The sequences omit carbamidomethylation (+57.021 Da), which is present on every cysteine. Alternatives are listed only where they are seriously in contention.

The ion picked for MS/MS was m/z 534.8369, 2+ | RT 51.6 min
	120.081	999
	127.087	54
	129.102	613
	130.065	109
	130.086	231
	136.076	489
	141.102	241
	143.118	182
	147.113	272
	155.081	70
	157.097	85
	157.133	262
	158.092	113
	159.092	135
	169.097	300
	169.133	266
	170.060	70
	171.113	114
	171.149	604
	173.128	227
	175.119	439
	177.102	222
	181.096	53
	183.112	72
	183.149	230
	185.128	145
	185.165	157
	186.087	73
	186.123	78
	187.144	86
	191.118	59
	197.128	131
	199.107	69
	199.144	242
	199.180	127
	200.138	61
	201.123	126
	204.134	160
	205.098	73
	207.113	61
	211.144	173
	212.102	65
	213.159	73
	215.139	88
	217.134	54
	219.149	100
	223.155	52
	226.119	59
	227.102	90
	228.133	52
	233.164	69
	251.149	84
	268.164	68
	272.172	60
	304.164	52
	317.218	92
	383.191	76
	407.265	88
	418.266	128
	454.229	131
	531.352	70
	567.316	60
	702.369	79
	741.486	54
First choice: VVEPLITIGK
Posterior probability: 50%
Competing matches: VVEPIITLGK [50%]
The I/L forms fit the peaks equally well.
Fragment matches, taking the likeliest candidate: y1-18 (129.10) | a2 (171.15) | y1 (147.11) | b2 (199.14) | y1-17 (130.09) | y2 (204.13) | y4 (418.27) | y3 (317.22) | y2-18 (186.12) | y5 (531.35) | y7 (741.49)

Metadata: Sample details: organism: wastewater treatment plant microbial community; extract: total protein, tryptic peptides. The peptides come from proteins digested with trypsin. The fragmentation method was HCD, and the measurements were made on Q Exactive Plus.